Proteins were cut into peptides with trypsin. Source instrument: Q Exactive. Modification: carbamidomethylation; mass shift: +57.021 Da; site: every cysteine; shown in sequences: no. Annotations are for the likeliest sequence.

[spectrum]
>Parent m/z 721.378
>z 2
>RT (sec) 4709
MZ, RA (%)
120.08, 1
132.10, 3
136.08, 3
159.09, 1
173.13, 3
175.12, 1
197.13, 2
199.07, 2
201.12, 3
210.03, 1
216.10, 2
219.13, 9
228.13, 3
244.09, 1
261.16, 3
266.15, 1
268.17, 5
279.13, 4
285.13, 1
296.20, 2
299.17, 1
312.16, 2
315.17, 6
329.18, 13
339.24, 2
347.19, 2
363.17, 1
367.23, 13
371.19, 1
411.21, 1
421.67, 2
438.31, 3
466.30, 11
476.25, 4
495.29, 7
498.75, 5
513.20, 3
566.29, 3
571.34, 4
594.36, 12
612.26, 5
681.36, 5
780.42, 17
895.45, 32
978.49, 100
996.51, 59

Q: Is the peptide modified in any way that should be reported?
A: Nope.

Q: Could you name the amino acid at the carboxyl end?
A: That is leucine or isoleucine (L/I).

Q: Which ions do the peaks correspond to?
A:
132.10,y1
219.13,y2
197.13,b2
296.20,b3
367.23,b4
466.30,b5
594.36,b6
780.42,b8
895.45,b9
996.51,b10
201.12,y2-H2O
329.18,y3-H2O
978.49,b10-H2O
339.24,a4
438.31,a5
216.10,int QS
228.13,int VQ
268.17,int PVA
299.17,int AVQ
315.17,int VQS
495.29,int PVAVQ

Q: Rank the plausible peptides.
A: VPVAVQGEDTVQSL, probability 98%

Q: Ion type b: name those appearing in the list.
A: b2, b3, b4, b5, b6, b8, b9 and b10.

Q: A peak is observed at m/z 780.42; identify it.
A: The ion b8 gives the peak at m/z 780.42; it corresponds to the first 8 residues (VPVAVQGE), charge 1+.